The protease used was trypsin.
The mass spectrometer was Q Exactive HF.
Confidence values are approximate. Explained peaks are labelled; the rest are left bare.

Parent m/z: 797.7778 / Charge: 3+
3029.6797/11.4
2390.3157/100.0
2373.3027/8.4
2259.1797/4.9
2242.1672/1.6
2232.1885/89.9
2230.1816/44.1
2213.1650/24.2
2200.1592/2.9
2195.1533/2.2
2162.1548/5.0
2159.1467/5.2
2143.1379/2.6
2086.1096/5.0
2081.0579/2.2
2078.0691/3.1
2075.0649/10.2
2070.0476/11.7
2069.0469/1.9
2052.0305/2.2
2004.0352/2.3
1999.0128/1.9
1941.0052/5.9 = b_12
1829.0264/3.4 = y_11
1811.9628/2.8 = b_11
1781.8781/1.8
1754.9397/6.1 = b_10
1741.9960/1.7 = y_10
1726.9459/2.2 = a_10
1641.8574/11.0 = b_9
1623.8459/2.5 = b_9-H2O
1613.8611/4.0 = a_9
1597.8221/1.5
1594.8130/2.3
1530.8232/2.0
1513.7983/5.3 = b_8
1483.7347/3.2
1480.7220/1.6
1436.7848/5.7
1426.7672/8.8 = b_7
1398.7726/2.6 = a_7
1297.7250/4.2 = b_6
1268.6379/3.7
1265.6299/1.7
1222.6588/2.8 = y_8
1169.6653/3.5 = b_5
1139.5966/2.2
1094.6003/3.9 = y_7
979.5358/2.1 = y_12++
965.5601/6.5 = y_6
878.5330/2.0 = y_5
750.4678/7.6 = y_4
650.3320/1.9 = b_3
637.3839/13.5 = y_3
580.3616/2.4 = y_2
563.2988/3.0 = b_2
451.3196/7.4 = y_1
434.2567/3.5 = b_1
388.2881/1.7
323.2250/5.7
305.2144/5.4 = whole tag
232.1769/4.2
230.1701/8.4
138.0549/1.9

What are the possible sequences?
1. (+304.21)-EESSK(+304.21)QESQLGEK(+304.21) | confident, 99%

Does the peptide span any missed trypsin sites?
Missed after K5; count 1.

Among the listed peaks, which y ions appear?
y1, y2, y3, y4, y5, y6, y7, y8, y10, y11 and y12.

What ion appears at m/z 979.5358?
m/z 979.5358 is y_12++: the last 12 residues (ESSKQESQLGEK), charge 2+.